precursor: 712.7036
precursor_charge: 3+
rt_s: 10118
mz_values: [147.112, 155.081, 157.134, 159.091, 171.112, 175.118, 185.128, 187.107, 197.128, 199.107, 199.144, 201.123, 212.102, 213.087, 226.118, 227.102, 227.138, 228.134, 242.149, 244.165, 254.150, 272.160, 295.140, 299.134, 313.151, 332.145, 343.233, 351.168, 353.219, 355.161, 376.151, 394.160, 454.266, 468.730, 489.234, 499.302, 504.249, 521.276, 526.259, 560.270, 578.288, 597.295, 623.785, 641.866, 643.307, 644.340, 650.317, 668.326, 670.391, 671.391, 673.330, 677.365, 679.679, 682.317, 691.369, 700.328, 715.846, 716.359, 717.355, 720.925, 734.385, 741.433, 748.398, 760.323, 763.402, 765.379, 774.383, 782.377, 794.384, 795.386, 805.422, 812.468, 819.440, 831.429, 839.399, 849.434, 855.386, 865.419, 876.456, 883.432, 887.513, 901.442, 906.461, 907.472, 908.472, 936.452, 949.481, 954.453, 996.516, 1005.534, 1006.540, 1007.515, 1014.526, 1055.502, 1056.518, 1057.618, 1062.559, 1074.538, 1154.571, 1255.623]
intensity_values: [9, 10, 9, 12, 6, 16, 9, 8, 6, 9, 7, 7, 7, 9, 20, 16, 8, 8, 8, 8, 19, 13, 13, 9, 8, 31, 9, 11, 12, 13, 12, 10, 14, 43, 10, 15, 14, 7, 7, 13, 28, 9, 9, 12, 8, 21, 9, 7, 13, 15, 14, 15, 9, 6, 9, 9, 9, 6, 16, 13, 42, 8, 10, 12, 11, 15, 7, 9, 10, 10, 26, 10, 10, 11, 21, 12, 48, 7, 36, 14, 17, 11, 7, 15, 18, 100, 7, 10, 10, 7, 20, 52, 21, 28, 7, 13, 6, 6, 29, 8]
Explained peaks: no ion series assigned
Leading candidate: not identified

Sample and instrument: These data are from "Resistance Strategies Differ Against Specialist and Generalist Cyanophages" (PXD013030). Conditions of this sample: organism: Synechococcus; treatment: cyanophage infection. Digestion of the proteins employed trypsin. The mass spectrometer used was Q Exactive, with HCD as the fragmentation method.